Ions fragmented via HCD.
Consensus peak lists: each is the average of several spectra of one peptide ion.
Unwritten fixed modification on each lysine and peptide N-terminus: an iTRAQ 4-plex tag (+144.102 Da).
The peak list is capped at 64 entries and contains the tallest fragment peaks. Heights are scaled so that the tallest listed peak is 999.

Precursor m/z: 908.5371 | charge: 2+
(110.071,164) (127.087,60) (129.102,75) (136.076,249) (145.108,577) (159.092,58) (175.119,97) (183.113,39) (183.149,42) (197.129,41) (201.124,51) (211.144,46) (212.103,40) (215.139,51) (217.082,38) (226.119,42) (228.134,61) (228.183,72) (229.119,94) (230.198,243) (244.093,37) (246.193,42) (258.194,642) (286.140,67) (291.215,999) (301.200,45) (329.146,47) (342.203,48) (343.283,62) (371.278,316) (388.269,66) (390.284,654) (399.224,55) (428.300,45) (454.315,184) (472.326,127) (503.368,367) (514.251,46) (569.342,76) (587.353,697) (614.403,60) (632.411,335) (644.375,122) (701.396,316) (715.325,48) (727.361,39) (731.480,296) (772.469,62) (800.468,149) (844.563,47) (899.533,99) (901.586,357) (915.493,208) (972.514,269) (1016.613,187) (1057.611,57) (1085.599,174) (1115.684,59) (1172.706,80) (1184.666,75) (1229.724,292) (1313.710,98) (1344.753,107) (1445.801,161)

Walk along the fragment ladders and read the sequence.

The precursor ion (m/z 908.5371, charge 2+) has a neutral mass of 1815.060 Da.

y series, C-terminal end first, starting from the mass of water plus a proton (19.018):
y1 291.215: +272.197 = K(+144.10)
y2 390.284: +99.069 = V
y3 503.368: +113.084 = L/I
y4 632.411: +129.043 = E
y5 731.480: +99.069 = V
y6 844.563: +113.083 = L/I
y7 901.586: +57.023 = G
y8 1016.613: +115.027 = D
y9 1115.684: +99.071 = V
y10 1172.706: +57.022 = G
y11 1229.724: +57.018 = G
y12 1344.753: +115.029 = D
y13 1445.801: +101.048 = T
Subtracting the last y ion from MH+: 370.27 = tentatively L/I + L/I, after taking off the terminal +144.10

The b ions, taken from the N-terminus, build up from a proton (1.007):
b1 258.194: +257.187 = L/I with the terminal +144.10
b2 371.278: +113.084 = L/I
b3 472.326: +101.048 = T
b4 587.353: +115.027 = D
b5 644.375: +57.022 = G
b6 701.396: +57.021 = G
b7 800.468: +99.072 = V
b8 915.493: +115.025 = D
b9 972.514: +57.021 = G
b10 1085.599: +113.085 = L/I
b11 1184.666: +99.067 = V
b12 1313.710: +129.044 = E
Subtracting water and the last b ion from MH+: 484.35 = a gap that this step does not resolve

The sequence assigned to this spectrum is LITDGGVDGIVEIVK, and its computed mass is 1815.060 Da. The steps do not tell L from I, so the letters chosen there are not shown by the ladders.

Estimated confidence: high
Fragment ions:
145.108: whole tag
197.129: internal IT-H2O
201.124: internal VE-CO
215.139: internal IT
217.082: internal TD
229.119: internal VE
230.198: a1+
258.194: b1+
286.140: internal DGI
291.215: y1+
329.146: internal DGGV
342.203: internal IVE
343.283: a2+
371.278: b2+
390.284: y2+
399.224: internal GIVE
454.315: b3-H2O+
472.326: b3+
503.368: y3+
569.342: b4-H2O+
587.353: b4+
614.403: y4-H2O+
632.411: y4+
644.375: b5+
701.396: b6+
731.480: y5+
772.469: a7+
800.468: b7+
844.563: y6+
899.533: p-H2O++
901.586: y7+
915.493: b8+
972.514: b9+
1016.613: y8+
1057.611: a10+
1085.599: b10+
1115.684: y9+
1172.706: y10+
1184.666: b11+
1229.724: y11+
1313.710: b12+
1344.753: y12+
1445.801: y13+